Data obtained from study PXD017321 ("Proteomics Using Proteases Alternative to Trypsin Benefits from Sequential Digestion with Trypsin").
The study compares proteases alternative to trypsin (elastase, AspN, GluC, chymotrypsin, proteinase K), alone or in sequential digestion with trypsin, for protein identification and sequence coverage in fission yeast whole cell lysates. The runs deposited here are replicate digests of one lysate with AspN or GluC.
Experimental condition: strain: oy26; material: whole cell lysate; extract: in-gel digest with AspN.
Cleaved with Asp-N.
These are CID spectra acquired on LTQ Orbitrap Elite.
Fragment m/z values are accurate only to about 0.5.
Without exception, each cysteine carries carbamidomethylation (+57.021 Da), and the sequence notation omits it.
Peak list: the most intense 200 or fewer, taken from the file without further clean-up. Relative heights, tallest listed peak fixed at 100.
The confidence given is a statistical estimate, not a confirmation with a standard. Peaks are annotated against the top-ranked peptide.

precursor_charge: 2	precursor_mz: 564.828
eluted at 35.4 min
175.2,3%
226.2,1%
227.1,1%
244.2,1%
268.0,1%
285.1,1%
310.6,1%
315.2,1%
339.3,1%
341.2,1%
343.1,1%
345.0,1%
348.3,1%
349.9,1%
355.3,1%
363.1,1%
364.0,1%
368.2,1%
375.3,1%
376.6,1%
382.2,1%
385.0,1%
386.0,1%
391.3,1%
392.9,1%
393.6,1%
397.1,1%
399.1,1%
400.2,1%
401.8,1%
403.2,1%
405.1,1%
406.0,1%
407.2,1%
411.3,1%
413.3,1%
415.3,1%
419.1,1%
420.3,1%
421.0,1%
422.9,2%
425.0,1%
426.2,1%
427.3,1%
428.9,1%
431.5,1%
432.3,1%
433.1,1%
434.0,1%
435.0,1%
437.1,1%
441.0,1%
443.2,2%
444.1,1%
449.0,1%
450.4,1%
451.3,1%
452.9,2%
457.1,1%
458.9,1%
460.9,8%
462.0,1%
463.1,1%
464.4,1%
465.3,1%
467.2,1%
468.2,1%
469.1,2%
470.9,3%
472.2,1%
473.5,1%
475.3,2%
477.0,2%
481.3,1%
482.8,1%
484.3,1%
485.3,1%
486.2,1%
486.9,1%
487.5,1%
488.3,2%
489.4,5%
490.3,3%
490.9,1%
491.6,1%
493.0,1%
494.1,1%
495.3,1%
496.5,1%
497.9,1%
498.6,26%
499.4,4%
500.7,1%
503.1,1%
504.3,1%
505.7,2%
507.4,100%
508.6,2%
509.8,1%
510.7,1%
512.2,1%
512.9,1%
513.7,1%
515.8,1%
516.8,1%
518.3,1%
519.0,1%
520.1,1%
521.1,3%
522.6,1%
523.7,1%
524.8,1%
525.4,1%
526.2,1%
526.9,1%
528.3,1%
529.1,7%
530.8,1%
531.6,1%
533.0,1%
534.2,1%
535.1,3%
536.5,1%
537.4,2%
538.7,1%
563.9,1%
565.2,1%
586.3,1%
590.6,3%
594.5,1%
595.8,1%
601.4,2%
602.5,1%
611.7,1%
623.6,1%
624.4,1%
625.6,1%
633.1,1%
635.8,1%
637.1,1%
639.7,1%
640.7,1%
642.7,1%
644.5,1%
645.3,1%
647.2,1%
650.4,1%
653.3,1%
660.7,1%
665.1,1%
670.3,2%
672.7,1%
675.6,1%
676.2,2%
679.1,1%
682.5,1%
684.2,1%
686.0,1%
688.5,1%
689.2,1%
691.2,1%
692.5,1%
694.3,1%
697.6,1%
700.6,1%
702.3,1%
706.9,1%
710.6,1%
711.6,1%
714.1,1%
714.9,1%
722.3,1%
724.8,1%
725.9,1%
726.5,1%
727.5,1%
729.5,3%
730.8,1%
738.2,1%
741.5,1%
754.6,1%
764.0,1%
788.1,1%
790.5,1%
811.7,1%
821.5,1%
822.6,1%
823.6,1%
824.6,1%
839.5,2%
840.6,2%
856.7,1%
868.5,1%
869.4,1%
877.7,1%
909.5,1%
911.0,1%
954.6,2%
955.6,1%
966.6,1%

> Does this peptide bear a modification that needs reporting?
No, nothing to report.

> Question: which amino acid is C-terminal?
R = arginine.

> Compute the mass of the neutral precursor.
Using (m/z − 1.00728) × 2, the mass is 1127.641 Da.

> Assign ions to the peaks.
175.2: y1 +R
601.4: y5
729.5: y6 +K
507.4: y8^2+ +QR
498.6: y8-H2O^2+
602.5: y5 13C

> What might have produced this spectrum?
DQRKLIAER
Confidence: near certain, 99%
Lower-ranked matches: none

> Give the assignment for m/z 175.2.
You are looking at y1 at m/z 175.2, which corresponds to the last residue (R), charge 1+.

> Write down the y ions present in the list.
y1, y5, y6 and y8.